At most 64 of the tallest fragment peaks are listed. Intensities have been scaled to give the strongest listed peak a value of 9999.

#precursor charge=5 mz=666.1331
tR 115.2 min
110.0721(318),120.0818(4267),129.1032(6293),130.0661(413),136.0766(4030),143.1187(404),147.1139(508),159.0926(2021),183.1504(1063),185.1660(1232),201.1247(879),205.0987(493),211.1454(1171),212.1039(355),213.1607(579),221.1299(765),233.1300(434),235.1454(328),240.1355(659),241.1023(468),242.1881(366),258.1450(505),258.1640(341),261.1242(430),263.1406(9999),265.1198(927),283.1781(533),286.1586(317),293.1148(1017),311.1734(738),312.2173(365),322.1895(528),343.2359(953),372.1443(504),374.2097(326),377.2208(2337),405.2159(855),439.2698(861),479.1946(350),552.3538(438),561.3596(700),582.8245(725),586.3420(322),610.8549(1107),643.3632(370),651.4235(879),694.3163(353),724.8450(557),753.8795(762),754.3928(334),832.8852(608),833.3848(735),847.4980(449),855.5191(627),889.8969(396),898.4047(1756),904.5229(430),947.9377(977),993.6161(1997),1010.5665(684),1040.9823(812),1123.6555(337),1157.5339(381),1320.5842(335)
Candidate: VLKPGGVFGVYEWVMTDKYDETNEEHRK
Estimated confidence: 90%
Modified residues: none; Molecular formula: C150H224N38O46S; Calculated mass: 3325.6078 Da; Precursor error: +6.4 ppm; Explained intensity: 47%; Cleavages seen: 12 of 27; From protein: Sterol 24-C-methyltransferase (ERG6, O74198); Taxon: Candida albicans; Precursor neutral mass: 3325.629 Da
What each peak is: 147.1139: y_1, 1157.5339: y_9, 1320.5842: y_10, 724.8450: y_11++, 832.8852: y_13++, 898.4047: y_14++, 947.9377: y_15++, 1040.9823: y_16++, 694.3163: y_16+++, 213.1607: b_2, 552.3538: b_6, 651.4235: b_7, 855.5191: b_9, 129.1032: y_1-H2O, 889.8969: y_14-NH3++, 211.1454: b_4-NH3++, 185.1660: a_2, 212.1039: internal PGG, 283.1781: internal KPG, 311.1734: internal PGGV, 479.1946: internal YEW, 110.0721: Imm-H, 120.0818: Imm-F, 136.0766: Imm-Y, 159.0926: Imm-W, 833.3848: y_13++ 13C

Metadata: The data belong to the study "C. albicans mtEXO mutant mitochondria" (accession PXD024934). Sample organism: Candida albicans. The sample: material: isolated mitochondria; extract: FASP trypsin digest. The proteins underwent trypsin digestion. Instrument used: LTQ Orbitrap Elite. Fragmentation used: HCD.